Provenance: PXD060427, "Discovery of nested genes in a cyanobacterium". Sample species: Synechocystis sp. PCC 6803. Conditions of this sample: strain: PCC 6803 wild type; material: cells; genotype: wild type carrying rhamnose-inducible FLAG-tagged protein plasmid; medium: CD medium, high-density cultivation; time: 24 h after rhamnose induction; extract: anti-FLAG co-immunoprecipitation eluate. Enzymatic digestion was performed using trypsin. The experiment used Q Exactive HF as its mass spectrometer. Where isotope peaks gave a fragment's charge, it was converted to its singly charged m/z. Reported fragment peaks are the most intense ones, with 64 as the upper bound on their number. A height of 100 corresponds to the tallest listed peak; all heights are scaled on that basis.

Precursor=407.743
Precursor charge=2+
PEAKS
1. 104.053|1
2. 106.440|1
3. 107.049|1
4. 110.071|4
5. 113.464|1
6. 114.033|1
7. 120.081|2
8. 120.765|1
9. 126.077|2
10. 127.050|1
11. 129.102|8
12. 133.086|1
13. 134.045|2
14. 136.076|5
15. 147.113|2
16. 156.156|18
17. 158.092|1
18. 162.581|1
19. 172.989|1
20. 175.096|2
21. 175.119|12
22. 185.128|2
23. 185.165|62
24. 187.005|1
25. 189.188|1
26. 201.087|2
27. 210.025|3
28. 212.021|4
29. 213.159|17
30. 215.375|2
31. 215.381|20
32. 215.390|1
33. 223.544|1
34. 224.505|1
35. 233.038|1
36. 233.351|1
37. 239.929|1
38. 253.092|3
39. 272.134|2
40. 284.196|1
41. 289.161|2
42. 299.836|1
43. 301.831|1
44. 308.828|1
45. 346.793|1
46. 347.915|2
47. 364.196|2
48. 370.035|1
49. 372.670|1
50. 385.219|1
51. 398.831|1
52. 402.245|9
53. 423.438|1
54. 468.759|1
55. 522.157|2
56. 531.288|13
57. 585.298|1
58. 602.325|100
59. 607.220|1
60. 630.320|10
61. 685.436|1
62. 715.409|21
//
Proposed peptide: VLAEINR
Estimated probability: 0.99
Bonds covered: 6 of 6 | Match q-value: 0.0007 | Protein's organism: Synechocystis sp. | Neutral mass: 813.471 Da
Peaks accounted for: y1-NH3+ 158.092, y1+ 175.119, LA internal 185.128, a2+ 185.165, AE internal 201.087, b2+ 213.159, y2-NH3+ 272.134, b3+ 284.196, y2+ 289.161, y3-NH3+ 385.219, y3+ 402.245, y4+ 531.288, y5-NH3+ 585.298, y5+ 602.325, y6+ 715.409